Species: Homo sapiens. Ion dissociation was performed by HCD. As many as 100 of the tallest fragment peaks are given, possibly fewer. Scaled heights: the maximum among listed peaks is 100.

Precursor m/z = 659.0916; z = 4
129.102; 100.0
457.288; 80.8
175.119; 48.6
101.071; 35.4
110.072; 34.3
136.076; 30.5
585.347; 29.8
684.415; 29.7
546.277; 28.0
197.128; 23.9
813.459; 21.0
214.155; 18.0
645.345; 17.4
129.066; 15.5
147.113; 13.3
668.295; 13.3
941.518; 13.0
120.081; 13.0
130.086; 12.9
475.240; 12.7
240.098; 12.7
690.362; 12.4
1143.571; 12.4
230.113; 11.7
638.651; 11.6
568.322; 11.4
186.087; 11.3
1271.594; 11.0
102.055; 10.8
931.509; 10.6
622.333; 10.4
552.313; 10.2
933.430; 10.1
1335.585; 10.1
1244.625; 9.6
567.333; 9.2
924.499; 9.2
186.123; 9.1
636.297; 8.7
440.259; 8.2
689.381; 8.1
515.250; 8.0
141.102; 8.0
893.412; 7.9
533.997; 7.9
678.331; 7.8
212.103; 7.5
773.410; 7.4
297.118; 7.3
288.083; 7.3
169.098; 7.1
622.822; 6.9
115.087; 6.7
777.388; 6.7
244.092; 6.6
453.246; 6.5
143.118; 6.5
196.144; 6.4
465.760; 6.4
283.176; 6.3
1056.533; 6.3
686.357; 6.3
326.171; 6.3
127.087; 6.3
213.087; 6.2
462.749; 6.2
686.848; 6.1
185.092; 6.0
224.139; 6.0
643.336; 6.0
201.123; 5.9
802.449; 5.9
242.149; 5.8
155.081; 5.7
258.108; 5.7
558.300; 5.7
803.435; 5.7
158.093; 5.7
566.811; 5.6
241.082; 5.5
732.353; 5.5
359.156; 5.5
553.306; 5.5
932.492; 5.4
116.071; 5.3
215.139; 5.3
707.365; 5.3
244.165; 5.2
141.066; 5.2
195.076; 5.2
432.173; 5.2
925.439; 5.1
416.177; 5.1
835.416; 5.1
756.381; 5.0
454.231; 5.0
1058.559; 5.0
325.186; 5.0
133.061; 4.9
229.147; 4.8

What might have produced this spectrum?
QLTQVHLQQGQQTSDQEVQPGKR
Probability correct: 0.99

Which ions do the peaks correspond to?
175.119 = y1, 457.288 = y4, 229.147 = y4^2, 585.347 = y5, 684.415 = y6, 813.459 = y7, 941.518 = y8, 1056.533 = y9, 1143.571 = y10, 1244.625 = y11, 622.822 = y11^2, 686.848 = y12^2, 242.149 = b2, 158.093 = y1-NH3, 440.259 = y4-NH3, 568.322 = y5-NH3, 924.499 = y8-NH3, 462.749 = y8-NH3^2, 678.331 = y12-NH3^2, 224.139 = b2-H2O, 325.186 = b3-H2O, 326.171 = b3-NH3, 453.246 = b4-H2O, 454.231 = b4-NH3, 552.313 = b5-H2O, 553.306 = b5-NH3, 689.381 = b6-H2O, 690.362 = b6-NH3, 802.449 = b7-H2O, 803.435 = b7-NH3, 931.509 = b8-NH3, 465.760 = b8-H2O^2, 558.300 = b10-H2O^2, 622.333 = b11-H2O^2, 686.357 = b12-H2O^2, 101.071 = a1, 214.155 = a2, 127.087 = int PG-CO, 155.081 = int PG, 186.087 = int QG, 186.123 = int GK, 197.128 = int LT-H2O, 212.103 = int TQ-H2O, 215.139 = int LT, 230.113 = int TQ, 240.098 = int QE-H2O, 244.092 = int DQ, 258.108 = int QE, 283.176 = int PGK, 432.173 = int QTSD, 102.055 = imm E, 110.072 = imm H

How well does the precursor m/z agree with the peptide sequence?
From the calculated m/z, 659.0902, an error of +2.1 ppm follows.

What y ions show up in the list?
y1, y4, y5, y6, y7, y8, y9, y10, y11 and y12.

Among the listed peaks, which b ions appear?
b2.